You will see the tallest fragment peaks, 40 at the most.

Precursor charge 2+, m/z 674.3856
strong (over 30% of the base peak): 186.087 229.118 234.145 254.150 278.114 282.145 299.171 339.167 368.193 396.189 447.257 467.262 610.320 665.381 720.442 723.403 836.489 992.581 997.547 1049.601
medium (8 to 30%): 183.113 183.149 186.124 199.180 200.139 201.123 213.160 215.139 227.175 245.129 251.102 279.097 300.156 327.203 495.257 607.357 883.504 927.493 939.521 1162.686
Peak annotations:
mz,ion
234.145,y2
447.257,y4
610.320,y5
723.403,y6
836.489,y7
992.581,y9
1049.601,y10
1162.686,y11
186.087,b2
299.171,b3
282.145,b3-NH3
339.167,b4-NH3
396.189,b5-NH3
495.257,b6-NH3
607.357,b7-H2O
720.442,b8-H2O
883.504,b9-H2O
997.547,b10-H2O
665.381,precursor-H2O^2
199.180,internal-LL-CO
213.160,internal-VL
227.175,internal-LL
278.114,internal-YN
327.203,internal-IGGV
What it could be:
* QGIGGVLLYNVSK - 0.99
Modifications: none | Formula: C61H102N16O18 | Theoretical neutral mass: 1346.7558 Da | Error: +0.6 ppm | Bond coverage: 8 of 12 | Species: Chlorobaculum tepidum | Observed mass: 1346.757 Da

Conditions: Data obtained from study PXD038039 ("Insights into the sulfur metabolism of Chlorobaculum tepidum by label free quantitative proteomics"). The sample was prepared from Chlorobaculum tepidum TLS. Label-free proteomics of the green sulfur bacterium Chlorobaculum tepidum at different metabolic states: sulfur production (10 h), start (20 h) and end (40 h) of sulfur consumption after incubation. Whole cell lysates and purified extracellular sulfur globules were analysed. Recorded for this sample: material: whole cell lysate; time: 20 hours post incubation. Protease used: trypsin. Fragmentation: HCD.